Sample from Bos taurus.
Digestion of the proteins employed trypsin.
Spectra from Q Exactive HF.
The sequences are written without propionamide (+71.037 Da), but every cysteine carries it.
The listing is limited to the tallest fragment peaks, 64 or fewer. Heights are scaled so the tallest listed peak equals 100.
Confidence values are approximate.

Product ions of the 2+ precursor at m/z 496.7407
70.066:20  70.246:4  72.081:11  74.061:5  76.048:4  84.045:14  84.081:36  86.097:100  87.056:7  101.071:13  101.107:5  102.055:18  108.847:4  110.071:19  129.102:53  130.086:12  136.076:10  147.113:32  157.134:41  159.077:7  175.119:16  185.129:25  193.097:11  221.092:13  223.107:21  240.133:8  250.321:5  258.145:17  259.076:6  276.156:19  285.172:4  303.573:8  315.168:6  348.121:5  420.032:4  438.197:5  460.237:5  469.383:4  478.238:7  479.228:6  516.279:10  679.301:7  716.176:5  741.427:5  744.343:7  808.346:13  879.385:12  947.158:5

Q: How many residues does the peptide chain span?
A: 8 residues in total.

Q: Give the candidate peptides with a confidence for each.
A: LAEM(ox)QQEK [0.99]

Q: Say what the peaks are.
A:
- Imm-E-H2O, 84.05
- Imm-K-NH3, 84.08
- Imm-L/I, 86.10
- Imm-Q, 101.07
- Imm-K, 101.11
- Imm-E, 102.06
- y(1)-H2O, 129.10
- y(1)-NH3, 130.09
- y(1), 147.11
- a(2), 157.13
- b(2), 185.13
- y(2)-H2O, 258.15
- y(2), 276.16
- AEM(ox) internal, 348.12
- y(5), 679.30
- y(6), 808.35
- y(7), 879.39